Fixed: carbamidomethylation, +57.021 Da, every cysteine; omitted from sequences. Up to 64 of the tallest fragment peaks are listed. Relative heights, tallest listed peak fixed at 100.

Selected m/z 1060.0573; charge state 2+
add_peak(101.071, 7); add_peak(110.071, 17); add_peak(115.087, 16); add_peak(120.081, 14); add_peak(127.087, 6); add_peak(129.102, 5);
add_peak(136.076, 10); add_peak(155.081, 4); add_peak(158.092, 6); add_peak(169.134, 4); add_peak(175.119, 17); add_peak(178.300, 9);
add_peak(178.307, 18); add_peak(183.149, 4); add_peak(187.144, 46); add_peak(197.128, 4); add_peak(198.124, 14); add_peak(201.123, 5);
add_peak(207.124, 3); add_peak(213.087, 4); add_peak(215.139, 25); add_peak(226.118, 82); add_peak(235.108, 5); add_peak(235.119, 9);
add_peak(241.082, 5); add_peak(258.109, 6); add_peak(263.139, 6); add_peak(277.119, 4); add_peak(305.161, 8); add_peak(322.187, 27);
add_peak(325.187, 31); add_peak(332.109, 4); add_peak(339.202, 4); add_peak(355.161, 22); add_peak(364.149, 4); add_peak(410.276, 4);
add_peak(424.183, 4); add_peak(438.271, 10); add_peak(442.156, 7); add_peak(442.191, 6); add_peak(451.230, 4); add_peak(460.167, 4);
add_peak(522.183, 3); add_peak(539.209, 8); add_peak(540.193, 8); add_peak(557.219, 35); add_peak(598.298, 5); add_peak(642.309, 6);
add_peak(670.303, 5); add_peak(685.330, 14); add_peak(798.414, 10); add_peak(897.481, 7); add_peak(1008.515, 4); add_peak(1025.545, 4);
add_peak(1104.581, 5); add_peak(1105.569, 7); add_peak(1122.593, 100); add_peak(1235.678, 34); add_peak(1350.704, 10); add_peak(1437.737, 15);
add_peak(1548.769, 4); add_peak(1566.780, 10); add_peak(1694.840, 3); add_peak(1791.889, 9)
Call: TLLPQESDIPQVISFEFR
ID confidence: 0.99
Lower-ranked matches: none found
PTMs: none
Molecular formula: C97H151N23O30
Theoretical neutral mass: 2118.0997 Da
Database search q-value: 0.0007
Protein: Basement membrane-specific heparan sulfate proteoglycan core protein (O3P69_003490, A0AAW0UMJ9)
Protein positions: 2557-2574
Organism: Scylla paramamosain
Neutral mass: 2118.100 Da
Matched peaks:
mz,ion
101.07,Q immonium
120.08,F immonium
158.09,y(1)-NH3
175.12,y(1)
187.14,a(2)
197.13,b(2)-H2O
198.12,internal-PQ-CO
201.12,internal-IS
215.14,b(2)
226.12,internal-PQ
235.11,internal-SF
258.11,internal-QE
277.12,internal-FE
305.16,y(2)-NH3
322.19,y(2)
325.19,internal-PQV
332.11,internal-ESD
339.20,internal-LPQ
355.16,internal-PQE
364.15,internal-SFE
438.27,internal-IPQV
442.19,internal-PQES
451.23,y(3)
460.17,internal-QESD
557.22,internal-PQESD
598.30,y(4)
670.30,internal-PQESDI
685.33,y(5)
798.41,y(6)
897.48,y(7)
1008.52,y(8)-NH3
1025.55,y(8)
1104.58,y(9)-H2O
1105.57,y(9)-NH3
1122.59,y(9)
1235.68,y(10)
1350.70,y(11)
1437.74,y(12)
1548.77,y(13)-H2O
1566.78,y(13)
1694.84,y(14)
1791.89,y(15)

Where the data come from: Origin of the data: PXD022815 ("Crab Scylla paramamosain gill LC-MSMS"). The analysed material came from Scylla paramamosain. Digestion enzyme: trypsin. Mass spectrometer Orbitrap Fusion Lumos, fragmentation HCD.